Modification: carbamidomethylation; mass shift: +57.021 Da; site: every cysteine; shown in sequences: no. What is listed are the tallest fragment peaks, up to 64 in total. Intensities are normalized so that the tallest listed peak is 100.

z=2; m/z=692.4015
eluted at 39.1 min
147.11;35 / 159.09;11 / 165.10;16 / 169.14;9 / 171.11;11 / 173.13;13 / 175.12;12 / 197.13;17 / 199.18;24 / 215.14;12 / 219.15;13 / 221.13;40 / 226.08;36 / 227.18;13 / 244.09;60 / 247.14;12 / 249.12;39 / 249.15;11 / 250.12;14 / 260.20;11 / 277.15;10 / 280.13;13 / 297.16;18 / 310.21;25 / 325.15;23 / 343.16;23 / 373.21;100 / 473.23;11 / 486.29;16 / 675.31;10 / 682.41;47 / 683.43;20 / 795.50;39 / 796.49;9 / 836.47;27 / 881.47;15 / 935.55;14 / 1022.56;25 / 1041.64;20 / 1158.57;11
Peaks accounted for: y1 +K at 147.11, y3 +PE at 373.21, y4 +I at 486.29, y6 +PV at 682.41, y7 +L at 795.50, y9 +FV at 1041.64, b2 +EN at 244.09, b3 +V at 343.16, b2-18 at 226.08, b3-18 at 325.15, b8-17 at 881.47, int(PV-28) at 169.14, int(PV) at 197.13, int(VF-28) at 219.15, int(VF) at 247.14, int(VLP) at 310.21
Possible sequences:
  ENVFVLPVIPEK (confidence 99%)
Modifications: none; Cleavages seen: 7 of 11; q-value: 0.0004; Measured neutral mass: 1382.788 Da; Residues the ladder does not order: E1-N2, F4-V5, P7-V8, P10-E11

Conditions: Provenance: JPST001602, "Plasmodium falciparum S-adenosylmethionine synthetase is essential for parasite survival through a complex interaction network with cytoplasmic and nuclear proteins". Recorded for this sample: organism: Plasmodium falciparum; strain: NF54; extract: streptavidin pull-down of biotinylated proteins; method: nanoLC-MS/MS Orbitrap Exploris 480 DDA positive mode. Proteins were cut into peptides with trypsin. Tandem mass spectra were obtained by HCD.